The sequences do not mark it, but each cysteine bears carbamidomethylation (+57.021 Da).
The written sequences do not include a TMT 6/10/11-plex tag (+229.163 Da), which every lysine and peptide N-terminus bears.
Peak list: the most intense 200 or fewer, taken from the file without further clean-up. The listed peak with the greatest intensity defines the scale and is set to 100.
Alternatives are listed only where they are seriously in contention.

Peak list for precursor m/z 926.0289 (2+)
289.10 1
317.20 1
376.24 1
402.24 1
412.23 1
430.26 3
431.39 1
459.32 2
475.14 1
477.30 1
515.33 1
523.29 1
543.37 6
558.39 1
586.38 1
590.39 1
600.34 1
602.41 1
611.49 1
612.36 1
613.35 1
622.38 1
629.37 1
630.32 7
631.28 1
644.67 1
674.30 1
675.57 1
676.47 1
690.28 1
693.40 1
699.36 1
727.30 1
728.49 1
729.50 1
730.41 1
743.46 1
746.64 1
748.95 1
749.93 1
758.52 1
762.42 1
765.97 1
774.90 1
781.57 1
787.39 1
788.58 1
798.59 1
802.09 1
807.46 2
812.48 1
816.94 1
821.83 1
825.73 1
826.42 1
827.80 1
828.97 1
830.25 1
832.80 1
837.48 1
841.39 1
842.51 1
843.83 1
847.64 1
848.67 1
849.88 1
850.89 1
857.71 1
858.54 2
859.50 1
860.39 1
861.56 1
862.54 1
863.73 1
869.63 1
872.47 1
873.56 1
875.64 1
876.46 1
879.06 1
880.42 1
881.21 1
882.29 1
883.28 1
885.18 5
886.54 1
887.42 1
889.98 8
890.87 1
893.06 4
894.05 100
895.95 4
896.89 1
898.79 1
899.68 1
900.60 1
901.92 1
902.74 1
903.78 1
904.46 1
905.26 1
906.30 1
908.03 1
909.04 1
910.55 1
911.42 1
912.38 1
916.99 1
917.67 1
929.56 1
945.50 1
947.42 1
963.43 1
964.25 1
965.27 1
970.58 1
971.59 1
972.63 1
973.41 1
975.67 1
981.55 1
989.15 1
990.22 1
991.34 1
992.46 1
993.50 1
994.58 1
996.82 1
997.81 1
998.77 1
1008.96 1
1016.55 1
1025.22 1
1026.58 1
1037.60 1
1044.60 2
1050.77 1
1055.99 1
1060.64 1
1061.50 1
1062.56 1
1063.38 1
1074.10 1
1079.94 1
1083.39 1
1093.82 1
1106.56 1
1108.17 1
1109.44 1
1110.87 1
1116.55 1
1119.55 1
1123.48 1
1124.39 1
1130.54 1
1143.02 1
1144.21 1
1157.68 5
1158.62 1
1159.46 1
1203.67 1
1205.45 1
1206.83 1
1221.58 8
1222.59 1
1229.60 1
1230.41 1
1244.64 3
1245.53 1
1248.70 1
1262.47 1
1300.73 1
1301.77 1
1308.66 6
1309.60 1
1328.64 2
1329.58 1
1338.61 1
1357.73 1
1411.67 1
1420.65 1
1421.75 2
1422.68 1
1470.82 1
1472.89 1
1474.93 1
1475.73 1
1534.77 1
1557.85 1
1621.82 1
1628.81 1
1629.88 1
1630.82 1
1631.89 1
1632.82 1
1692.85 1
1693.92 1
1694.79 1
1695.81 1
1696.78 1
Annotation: b2+ at 430.26 | b2+ M+1 at 431.39 | b3+ at 543.37 | b4+ at 630.32 | b4+ M+1 at 631.28 | y9+ at 1221.58 | y9+ M+1 at 1222.59 | y10+ at 1308.66 | y10+ M+1 at 1309.60 | b11+ at 1328.64 | b11+ M+1 at 1329.58 | y11+ at 1421.75 | y11+ M+1 at 1422.68
Assignment: SLLSPMSVNAVM(ox)K [99%]
Formula: C75[13C]8H145N17[15N]2O23S2; Calculated monoisotopic mass: 1850.0411 Da; Mass error: +1.1 ppm; Explained intensity: 14%; Bonds covered: 4 of 12; Specificity: one end was not made by the enzyme

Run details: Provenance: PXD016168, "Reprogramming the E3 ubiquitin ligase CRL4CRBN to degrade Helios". Derived from Homo sapiens. Conditions of this sample: run type: fraction series; strain: Jurkat; material: cells; health: T-cell acute lymphoblastic leukemia cell line; time: 4 hours; tmt channels: vehicle (DMSO) x3, ALV1 1 µM, ALV2 1 µM; fraction: 4. The proteins had been digested by trypsin. Recorded with CID fragmentation (instrument: Orbitrap Fusion Lumos). Fragment tolerance: 0.5 m/z.